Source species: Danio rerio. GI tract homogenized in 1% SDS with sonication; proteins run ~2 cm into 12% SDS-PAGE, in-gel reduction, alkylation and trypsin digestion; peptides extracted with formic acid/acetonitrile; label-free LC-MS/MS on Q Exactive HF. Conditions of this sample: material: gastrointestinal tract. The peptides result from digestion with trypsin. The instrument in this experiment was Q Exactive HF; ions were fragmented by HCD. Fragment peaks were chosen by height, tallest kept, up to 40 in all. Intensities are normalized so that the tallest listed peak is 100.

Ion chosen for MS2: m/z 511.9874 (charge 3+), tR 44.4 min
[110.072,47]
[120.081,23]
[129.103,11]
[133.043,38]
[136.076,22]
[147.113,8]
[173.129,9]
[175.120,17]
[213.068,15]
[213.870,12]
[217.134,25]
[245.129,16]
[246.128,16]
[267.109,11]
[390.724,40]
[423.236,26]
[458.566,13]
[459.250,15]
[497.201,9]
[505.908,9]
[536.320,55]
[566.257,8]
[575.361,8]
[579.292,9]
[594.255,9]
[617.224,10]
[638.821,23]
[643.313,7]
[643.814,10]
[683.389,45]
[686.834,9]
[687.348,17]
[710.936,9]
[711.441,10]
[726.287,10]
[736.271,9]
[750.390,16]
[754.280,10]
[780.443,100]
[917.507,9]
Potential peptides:
* LSAIVAKQVLLGH[Carbamidomethyl]K | long shot, 20%
* LSAIVAK[Carbamidomethyl]QVLLGHK | long shot, 15%
Same sequence; the site is what is uncertain.
Precursor neutral mass: 1532.940 Da
Explained peaks (top candidate):
| m/z | ion |
|---|---|
| 110.072 | immonium H |
| 129.103 | y1-H2O |
| 147.113 | y1 |
| 173.129 | a2 |
| 575.361 | y10^2 |
| 710.936 | y13^2 |
| 711.441 | y13^2+i |